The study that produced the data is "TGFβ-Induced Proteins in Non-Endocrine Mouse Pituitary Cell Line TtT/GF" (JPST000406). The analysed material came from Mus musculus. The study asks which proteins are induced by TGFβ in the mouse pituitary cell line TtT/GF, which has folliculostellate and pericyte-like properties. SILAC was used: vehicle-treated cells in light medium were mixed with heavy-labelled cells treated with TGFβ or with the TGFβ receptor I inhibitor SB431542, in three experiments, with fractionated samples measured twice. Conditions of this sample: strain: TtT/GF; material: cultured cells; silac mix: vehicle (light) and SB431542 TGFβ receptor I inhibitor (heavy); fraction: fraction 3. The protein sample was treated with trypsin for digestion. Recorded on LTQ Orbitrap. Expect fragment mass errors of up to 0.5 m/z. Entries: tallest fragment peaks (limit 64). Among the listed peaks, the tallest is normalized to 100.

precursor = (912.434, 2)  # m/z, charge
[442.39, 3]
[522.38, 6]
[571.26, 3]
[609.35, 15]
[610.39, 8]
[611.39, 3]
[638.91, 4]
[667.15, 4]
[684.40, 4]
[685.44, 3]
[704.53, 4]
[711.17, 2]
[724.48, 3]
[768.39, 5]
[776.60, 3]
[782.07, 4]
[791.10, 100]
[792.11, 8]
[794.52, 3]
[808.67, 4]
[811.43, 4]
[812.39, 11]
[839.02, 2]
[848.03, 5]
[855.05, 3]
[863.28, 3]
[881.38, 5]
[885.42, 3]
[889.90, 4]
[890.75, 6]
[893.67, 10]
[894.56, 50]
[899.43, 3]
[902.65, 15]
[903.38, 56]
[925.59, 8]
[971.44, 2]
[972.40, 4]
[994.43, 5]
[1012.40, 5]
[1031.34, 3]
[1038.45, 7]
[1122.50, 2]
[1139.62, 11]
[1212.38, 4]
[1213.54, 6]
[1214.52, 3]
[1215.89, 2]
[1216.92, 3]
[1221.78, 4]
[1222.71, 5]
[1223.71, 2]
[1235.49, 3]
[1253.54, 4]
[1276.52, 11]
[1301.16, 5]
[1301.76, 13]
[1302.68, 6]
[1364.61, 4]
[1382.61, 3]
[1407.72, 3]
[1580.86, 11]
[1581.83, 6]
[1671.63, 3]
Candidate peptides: {"EASEMHTLLQLEC[+57.0215]EK[+6.0201]": "confident"}
Mods: carbamidomethylation on C13 and a heavy SILAC label on K15
Cleavages seen: 11 of 14
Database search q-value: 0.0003
Stretches of unproven order: A2-E4, C13-E14
Identified fragments:
- y3, 442.39
- y4, 571.26
- y10(2+), 638.91
- y5, 684.40
- y11(2+), 704.53
- b7-H2O, 768.39
- y6-H2O, 794.52
- y6, 812.39
- y14(2+), 848.03
- b8-H2O, 881.38
- b8, 899.43
- precursor-H2O(2+), 903.38
- y7, 925.59
- b9-H2O, 994.43
- b9, 1012.40
- y8, 1038.45
- y9, 1139.62
- b11-H2O, 1235.49
- b11, 1253.54
- y10, 1276.52
- b12-H2O, 1364.61
- b12, 1382.61
- y11, 1407.72
- b14, 1671.63